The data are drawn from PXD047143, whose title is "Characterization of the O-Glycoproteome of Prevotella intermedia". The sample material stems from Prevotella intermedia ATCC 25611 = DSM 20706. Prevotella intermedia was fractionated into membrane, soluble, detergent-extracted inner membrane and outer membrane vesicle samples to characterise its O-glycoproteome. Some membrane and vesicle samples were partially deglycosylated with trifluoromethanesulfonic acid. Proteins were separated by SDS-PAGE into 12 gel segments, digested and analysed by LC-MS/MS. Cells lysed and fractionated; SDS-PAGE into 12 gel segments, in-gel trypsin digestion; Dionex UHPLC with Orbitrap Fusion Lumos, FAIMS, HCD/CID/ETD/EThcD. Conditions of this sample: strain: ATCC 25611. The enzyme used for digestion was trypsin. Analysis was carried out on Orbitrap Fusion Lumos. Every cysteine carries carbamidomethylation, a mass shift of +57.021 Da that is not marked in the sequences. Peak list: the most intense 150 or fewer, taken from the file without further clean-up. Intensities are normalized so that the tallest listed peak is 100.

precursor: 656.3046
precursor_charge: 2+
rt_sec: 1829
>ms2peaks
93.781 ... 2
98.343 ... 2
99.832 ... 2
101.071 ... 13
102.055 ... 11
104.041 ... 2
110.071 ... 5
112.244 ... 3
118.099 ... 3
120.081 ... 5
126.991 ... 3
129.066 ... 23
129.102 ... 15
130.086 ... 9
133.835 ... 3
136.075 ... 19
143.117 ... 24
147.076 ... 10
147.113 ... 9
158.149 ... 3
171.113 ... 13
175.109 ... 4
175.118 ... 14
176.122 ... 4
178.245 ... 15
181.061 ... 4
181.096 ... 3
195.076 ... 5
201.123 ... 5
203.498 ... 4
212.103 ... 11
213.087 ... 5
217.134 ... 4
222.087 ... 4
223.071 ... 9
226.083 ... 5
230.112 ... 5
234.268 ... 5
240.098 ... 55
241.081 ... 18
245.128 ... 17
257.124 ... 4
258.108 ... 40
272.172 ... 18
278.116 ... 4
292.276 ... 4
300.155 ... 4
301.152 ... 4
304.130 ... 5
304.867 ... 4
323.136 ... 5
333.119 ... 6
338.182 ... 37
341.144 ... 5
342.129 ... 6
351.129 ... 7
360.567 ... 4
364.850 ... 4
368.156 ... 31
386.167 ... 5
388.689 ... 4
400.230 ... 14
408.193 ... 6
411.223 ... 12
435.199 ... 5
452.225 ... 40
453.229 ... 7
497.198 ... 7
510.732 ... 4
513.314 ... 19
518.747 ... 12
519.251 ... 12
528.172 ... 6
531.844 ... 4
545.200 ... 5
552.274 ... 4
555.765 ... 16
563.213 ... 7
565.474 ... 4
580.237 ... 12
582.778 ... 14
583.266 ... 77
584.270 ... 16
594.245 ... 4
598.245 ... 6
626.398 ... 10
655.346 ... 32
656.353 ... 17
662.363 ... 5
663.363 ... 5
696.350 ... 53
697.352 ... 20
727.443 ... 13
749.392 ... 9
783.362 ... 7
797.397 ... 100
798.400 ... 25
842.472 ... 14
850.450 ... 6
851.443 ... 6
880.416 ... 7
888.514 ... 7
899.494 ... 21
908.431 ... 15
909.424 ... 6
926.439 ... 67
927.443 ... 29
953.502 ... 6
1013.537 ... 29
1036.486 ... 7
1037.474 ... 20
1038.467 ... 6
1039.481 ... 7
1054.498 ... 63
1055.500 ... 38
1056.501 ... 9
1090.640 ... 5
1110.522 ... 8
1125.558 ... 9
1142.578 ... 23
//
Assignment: EQQETLMNYR
Match confidence: firm, 99%
Alternative assignments: none in contention
Modifications: none
Molecular formula: C54H86N16O20S
Share of listed intensity explained: 57%
From protein: Leucine--tRNA ligase (leuS, A0A2M8MBA4)
Protein positions: 194-203
Residues whose order the peaks leave open: E1-Q2
Fragment ions: 101.071 -> immonium Q; 102.055 -> a1; 136.075 -> immonium Y; 175.118 -> y1; 176.122 -> y1 iso1; 230.112 -> a2; 240.098 -> b2-H2O; 241.081 -> b2-NH3; 257.124 -> internal QQ; 258.108 -> b2; 278.116 -> internal NY; 338.182 -> y2; 368.156 -> b3-H2O; 386.167 -> b3; 435.199 -> y3-NH3; 452.225 -> y3; 453.229 -> y3 iso1; 497.198 -> b4-H2O; 518.747 -> y8-H2O²⁺; 519.251 -> y8-H2O²⁺ iso1; 582.778 -> y9-H2O²⁺; 583.266 -> y4; 584.270 -> y4 iso1; 598.245 -> b5-H2O; 696.350 -> y5; 697.352 -> y5 iso1; 797.397 -> y6; 798.400 -> y6 iso1; 908.431 -> y7-H2O; 926.439 -> y7; 927.443 -> y7 iso1; 1036.486 -> y8-H2O; 1037.474 -> y8-NH3; 1054.498 -> y8; 1055.500 -> y8 iso1; 1056.501 -> y8 iso2
Another precursor seems to contribute: AVENGDTLIQPR [z=2] - 171.113 -> b2; 272.172 -> y2; 300.155 -> b3; 400.230 -> y3; 513.314 -> y4; 626.398 -> y5; 727.443 -> y6; 842.472 -> y7; 899.494 -> y8; 1013.537 -> y9; 1142.578 -> y10